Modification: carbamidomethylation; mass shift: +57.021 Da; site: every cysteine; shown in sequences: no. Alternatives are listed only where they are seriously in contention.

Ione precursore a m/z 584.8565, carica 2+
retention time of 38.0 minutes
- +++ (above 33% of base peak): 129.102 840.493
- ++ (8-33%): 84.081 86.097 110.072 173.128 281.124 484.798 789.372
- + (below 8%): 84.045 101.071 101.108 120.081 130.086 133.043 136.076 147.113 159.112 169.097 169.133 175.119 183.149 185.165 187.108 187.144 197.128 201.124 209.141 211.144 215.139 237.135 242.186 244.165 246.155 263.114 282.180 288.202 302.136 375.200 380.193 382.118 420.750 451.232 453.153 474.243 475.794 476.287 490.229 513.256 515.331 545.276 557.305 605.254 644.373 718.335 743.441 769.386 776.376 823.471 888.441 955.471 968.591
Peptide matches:
1. SIKPVEQVLR [99%]
Modifications: none | Formula: C52H93N15O15 | Calculated monoisotopic mass: 1167.6976 Da | Mass error: +0.8 ppm | Source protein: Bip (GL50803_0017121, A0A644F4P9) | Protein positions: 343-352 | Protein's organism: Giardia intestinalis | Observed mass: 1167.698 Da | Residues the ladder does not order: S1-I2, Q7-V8
Assigned peaks:
immonium E-H2O 84.045
immonium K-NH3 84.081
immonium L/I 86.097
immonium Q 101.071
immonium K 101.108
int PV-CO 169.133
a2+ 173.128
y1+ 175.119
int PV 197.128
b2+ 201.124
int IK 242.186
y2+ 288.202
y7++ 420.750
y8-H2O++ 475.794
y8-NH3++ 476.287
y8++ 484.798
y4+ 515.331
y5+ 644.373
y6+ 743.441
y7-NH3+ 823.471
y7+ 840.493
y8+ 968.591

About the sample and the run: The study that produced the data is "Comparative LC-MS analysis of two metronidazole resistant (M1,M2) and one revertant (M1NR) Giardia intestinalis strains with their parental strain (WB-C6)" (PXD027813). In terms of species, the sample is from Giardia lamblia ATCC 50803. Proteins were subjected to digestion with trypsin. The instrument was Q Exactive Plus, and the fragmentation method was HCD.